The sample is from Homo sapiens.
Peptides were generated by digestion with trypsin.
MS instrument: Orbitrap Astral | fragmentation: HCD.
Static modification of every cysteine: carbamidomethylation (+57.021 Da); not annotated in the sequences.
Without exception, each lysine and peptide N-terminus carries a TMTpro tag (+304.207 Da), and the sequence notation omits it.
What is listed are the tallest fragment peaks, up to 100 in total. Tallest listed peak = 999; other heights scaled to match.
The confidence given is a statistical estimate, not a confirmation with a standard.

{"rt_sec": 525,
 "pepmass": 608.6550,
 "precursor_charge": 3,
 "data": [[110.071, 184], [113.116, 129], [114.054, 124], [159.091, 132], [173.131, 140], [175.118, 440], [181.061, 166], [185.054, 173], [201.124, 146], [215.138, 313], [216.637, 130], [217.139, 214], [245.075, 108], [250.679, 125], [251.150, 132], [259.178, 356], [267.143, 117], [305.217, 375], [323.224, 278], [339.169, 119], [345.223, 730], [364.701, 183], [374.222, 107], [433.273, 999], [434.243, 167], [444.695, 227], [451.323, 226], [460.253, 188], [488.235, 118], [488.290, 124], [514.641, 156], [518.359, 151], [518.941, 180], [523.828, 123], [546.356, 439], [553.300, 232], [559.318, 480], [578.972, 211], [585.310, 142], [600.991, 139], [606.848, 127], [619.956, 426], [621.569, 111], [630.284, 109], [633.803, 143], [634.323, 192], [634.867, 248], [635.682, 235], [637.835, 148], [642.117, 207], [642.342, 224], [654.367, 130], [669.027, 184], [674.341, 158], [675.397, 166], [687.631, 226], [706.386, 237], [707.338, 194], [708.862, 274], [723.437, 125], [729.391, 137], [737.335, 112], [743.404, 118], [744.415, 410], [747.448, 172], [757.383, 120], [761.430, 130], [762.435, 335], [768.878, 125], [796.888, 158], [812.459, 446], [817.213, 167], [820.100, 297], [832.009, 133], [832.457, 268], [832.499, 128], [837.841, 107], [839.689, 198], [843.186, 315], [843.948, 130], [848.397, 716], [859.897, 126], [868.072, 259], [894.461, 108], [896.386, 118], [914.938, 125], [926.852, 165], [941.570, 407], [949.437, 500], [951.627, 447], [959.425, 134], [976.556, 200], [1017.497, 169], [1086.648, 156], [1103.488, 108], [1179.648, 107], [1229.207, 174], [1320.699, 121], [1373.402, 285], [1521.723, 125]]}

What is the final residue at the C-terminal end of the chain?
Residue: arginine (R).

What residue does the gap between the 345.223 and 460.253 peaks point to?
Gap 115.030: aspartate (D), residue mass 115.027.

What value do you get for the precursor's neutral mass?
That works out to 1822.943 Da: (m/z − 1.00728) × 3.

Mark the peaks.
433.273 b1; 345.223 y3; 848.397 y7; 949.437 y8; 559.318 y5; 175.118 y1; 546.356 b2; 744.415 b4-H2O; 762.435 b4; 976.556 b6; 460.253 y4; 675.397 b3; 518.359 a2

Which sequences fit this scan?
QIQ(deam)SLTCEVDGLR
Match confidence: 99%
Lower-ranked matches: nothing close